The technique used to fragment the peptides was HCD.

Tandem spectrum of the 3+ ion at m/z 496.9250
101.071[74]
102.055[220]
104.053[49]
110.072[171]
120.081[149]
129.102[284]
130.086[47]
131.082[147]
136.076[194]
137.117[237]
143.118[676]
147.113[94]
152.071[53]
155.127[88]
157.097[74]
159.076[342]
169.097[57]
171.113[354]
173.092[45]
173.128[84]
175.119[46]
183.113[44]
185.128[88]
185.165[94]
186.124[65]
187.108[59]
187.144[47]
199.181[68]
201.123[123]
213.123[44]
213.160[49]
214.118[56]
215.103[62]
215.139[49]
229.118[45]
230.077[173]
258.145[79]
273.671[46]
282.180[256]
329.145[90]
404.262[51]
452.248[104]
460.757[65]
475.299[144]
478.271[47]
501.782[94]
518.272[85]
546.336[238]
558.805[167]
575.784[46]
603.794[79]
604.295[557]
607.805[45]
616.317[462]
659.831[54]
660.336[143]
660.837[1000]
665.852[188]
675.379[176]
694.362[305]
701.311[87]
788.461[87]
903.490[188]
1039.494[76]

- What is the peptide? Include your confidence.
  1) TGVDNVDLEAATRK | very strong, 99%

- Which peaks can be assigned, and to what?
  102.055 (imm E); 129.102 (y1-H2O); 130.086 (y1-NH3); 131.082 (a2); 147.113 (y1); 159.076 (b2); 258.145 (b3); 273.671 (y5²⁺); 329.145 (internal VDN); 404.262 (y3); 452.248 (y8²⁺); 475.299 (y4); 501.782 (y9²⁺); 546.336 (y5); 558.805 (y10²⁺); 607.805 (y11-NH3²⁺); 616.317 (y11²⁺); 665.852 (y12²⁺); 675.379 (y6); 694.362 (y13²⁺); 701.311 (b7); 788.461 (y7); 903.490 (y8)

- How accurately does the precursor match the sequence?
  By calculation the m/z is 496.9266, which means an error of -3.2 ppm.

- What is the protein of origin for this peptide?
  D-3-phosphoglycerate dehydrogenase (PHGDH, O43175), residues 78 to 91.

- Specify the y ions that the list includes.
  y1, y3, y4, y5, y6, y7, y8, y9, y10, y11, y12 and y13.